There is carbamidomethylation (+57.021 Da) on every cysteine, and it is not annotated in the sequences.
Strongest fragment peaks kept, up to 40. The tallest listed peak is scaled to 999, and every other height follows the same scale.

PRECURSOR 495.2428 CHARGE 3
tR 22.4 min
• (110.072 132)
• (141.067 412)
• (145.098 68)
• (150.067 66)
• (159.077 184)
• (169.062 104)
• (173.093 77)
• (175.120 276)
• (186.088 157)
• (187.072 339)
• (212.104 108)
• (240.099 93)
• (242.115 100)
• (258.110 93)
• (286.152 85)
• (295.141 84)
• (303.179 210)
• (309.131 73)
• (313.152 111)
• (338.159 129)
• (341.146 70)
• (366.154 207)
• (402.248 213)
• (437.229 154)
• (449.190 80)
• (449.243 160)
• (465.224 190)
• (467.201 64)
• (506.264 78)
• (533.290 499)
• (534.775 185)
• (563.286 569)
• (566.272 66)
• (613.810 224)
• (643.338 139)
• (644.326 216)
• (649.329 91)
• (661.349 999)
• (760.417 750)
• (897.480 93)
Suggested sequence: AN(+0.98)ATGGGGHVQMVQR (0.99)
Elemental formula: C59H98N22O21S | Calculated mass: 1482.6998 Da | Explained intensity: 74% | Backbone bonds with an ion: 12 of 14 | Protein match: Polyunsaturated fatty acid 5-lipoxygenase (ALOX5, P09917) | Protein positions: 425-439 | Species: Homo sapiens | Order not fixed by the main ion series: A1-N2
Peak annotations: 110.072 = imm. H; 145.098 = internal AT-CO; 159.077 = a2; 169.062 = b2-H2O; 173.093 = internal AT; 175.120 = y1; 187.072 = b2; 240.099 = b3-H2O; 258.110 = b3; 286.152 = y2-NH3; 303.179 = y2; 309.131 = internal GGGH; 341.146 = b4-H2O; 402.248 = y3; 449.243 = y7(2+); 506.264 = y9(2+); 533.290 = y4; 534.775 = y10(2+); 563.286 = y11(2+); 613.810 = y12(2+); 644.326 = y5-NH3; 649.329 = y13(2+); 661.349 = y5; 760.417 = y6; 897.480 = y7

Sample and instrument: This sample is of Homo sapiens origin. Digestion was done with trypsin. Acquired with HCD fragmentation.